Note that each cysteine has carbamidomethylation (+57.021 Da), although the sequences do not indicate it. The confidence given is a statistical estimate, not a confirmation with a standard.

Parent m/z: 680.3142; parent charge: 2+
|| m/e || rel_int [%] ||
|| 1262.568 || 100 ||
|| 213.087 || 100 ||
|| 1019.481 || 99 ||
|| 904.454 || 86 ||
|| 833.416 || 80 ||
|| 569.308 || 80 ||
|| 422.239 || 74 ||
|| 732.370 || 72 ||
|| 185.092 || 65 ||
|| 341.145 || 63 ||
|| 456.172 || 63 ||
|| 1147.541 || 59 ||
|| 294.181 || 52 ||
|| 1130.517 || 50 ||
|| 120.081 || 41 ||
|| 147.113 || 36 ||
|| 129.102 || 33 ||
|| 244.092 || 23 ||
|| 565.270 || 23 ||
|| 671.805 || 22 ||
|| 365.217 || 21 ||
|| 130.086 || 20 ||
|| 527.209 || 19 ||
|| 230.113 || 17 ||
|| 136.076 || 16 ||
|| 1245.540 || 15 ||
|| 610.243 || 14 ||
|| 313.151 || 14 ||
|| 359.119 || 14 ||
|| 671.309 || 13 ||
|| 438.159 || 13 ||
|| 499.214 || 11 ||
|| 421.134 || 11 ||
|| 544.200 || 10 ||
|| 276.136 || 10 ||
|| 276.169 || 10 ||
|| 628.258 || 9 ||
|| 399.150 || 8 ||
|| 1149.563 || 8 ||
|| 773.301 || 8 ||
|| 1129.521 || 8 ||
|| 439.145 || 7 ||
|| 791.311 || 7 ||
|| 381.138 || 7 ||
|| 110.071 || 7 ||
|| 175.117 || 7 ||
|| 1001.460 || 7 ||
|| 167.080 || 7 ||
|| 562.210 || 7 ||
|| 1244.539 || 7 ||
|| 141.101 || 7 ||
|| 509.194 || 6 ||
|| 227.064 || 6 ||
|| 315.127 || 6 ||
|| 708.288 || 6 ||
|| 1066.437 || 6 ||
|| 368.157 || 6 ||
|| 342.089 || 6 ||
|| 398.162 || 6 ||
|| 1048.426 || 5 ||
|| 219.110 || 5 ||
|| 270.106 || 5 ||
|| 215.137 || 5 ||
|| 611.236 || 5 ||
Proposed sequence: PDQDATYFGAFK, 99%
Modified residues: none
Precursor error: -0.3 ppm
Explained intensity: 90%
Backbone bonds with an ion: 11 of 11
Source protein: Tumor necrosis factor ligand superfamily member 11 (TNFSF11, O14788)
Protein positions: 301-312
Organism: Homo sapiens
Neutral mass: 1358.614 Da
Marked peaks: 120.081 -> imm F, 129.102 -> y1-H2O, 130.086 -> y1-NH3, 136.076 -> imm Y, 147.113 -> y1, 185.092 -> a2, 213.087 -> b2, 219.110 -> AF internal, 244.092 -> DQ internal, 276.136 -> FGA internal, 276.169 -> y2-H2O, 294.181 -> y2, 313.151 -> a3, 315.127 -> QDA internal, 341.145 -> b3, 359.119 -> DQD internal, 365.217 -> y3, 368.157 -> YFG internal, 422.239 -> y4, 438.159 -> b4-H2O, 439.145 -> b4-NH3, 456.172 -> b4, 499.214 -> a5, 509.194 -> b5-H2O, 527.209 -> b5, 565.270 -> y10-H2O^2+, 569.308 -> y5, 610.243 -> b6-H2O, 628.258 -> b6, 671.309 -> p-H2O^2+, 671.805 -> p-NH3^2+, 732.370 -> y6, 773.301 -> b7-H2O, 833.416 -> y7, 904.454 -> y8, 1019.481 -> y9, 1048.426 -> b10-H2O, 1066.437 -> b10, 1129.521 -> y10-H2O, 1130.517 -> y10-NH3, 1147.541 -> y10, 1245.540 -> y11-NH3, 1262.568 -> y11

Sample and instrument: Organism: Homo sapiens. Peptide fragmentation: HCD.